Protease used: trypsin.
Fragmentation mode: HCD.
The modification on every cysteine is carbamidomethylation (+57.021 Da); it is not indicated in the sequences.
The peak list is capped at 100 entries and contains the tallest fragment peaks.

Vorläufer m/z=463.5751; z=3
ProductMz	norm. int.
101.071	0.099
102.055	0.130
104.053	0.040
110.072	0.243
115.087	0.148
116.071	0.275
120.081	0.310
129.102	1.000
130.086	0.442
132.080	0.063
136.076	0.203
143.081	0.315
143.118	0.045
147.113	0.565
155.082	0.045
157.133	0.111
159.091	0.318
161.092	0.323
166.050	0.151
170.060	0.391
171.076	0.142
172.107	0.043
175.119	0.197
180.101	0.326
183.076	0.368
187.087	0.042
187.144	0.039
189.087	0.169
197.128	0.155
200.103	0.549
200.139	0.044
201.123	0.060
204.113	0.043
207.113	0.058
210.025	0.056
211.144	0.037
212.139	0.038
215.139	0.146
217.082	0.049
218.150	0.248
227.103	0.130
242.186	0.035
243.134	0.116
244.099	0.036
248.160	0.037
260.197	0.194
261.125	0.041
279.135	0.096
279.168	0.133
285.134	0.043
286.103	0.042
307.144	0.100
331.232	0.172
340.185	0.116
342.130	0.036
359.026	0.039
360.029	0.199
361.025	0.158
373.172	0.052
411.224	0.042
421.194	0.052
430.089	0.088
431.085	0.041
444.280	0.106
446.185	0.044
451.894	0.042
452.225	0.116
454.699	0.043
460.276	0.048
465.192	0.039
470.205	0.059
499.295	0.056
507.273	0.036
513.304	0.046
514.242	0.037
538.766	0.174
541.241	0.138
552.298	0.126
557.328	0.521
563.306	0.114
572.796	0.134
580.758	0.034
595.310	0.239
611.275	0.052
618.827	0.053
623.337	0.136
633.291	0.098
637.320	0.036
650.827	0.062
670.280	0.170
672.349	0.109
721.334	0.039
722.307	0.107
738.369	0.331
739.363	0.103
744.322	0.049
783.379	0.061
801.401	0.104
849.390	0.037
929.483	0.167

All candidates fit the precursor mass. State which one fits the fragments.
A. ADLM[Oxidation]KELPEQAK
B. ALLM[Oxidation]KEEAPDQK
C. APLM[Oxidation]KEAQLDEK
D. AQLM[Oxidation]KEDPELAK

Selected: D, AQLM[Oxidation]KEDPELAK.

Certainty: near certain
What each peak is:
ion	m/z
Imm-Q	101.071
Imm-E	102.055
Imm-M	104.053
y_1-H2O	129.102
y_1-NH3	130.086
y_1	147.113
a_2	172.107
b_2-NH3	183.076
b_2	200.103
y_2-H2O	200.139
y_2-NH3	201.123
y_2	218.150
y_5 2+	279.168
y_3	331.232
int PEL	340.185
int EDP	342.130
int KED	373.172
int PELA	411.224
y_4	460.276
y_9 2+	538.766
y_5	557.328
y_10 2+	595.310
y_11-NH3 2+	650.827
y_6	672.349
y_7	801.401